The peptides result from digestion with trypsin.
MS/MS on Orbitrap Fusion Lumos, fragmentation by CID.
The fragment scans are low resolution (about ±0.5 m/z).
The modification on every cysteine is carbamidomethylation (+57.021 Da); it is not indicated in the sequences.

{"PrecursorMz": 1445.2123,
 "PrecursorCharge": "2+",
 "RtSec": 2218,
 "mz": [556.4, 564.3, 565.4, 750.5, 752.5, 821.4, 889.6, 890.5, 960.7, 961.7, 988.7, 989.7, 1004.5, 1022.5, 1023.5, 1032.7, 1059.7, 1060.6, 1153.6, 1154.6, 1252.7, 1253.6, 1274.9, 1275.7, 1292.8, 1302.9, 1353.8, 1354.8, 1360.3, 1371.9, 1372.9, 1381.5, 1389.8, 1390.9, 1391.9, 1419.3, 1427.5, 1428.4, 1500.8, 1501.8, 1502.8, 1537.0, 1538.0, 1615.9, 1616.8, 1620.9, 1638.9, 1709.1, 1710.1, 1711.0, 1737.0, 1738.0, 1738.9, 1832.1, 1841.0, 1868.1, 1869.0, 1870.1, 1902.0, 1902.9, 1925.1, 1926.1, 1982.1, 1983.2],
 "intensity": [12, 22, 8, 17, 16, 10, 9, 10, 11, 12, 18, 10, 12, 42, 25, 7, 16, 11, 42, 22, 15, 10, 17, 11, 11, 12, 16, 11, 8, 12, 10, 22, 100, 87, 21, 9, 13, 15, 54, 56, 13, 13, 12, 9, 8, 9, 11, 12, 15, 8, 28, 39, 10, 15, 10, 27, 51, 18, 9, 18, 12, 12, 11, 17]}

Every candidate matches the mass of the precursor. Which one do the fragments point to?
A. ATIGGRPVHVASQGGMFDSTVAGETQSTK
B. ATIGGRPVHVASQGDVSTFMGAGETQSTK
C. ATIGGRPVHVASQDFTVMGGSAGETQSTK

C
Matches (b and y ions) = 15 for A, 13 for B and 24 for C.

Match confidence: near certain
Explained peaks:
1389.8  b14
1390.9  b14 13C
1501.8  y15 13C
1500.8  y15
1153.6  y12
1022.5  y11
1737.0  b17
1868.1  b18
1023.5  y11 13C
564.3  y5
1154.6  y12 13C
988.7  b10
750.5  y7
1274.9  b13
1059.7  b11
1353.8  y14
752.5  b8
1252.7  y13
1537.0  b15
1538.0  b15 13C
1004.5  y11-H2O
1926.1  b19 13C
1925.1  b19
556.4  b6
1302.9  y26++
1354.8  y14 13C
1060.6  b11 13C
960.7  a10
1275.7  b13 13C
1982.1  b20
890.5  y9-H2O
989.7  b10 13C
1253.6  y13 13C
821.4  y8
1615.9  y16
1902.0  y19
1620.9  b16-NH3
889.6  b9
1616.8  y16 13C
565.4  y5 13C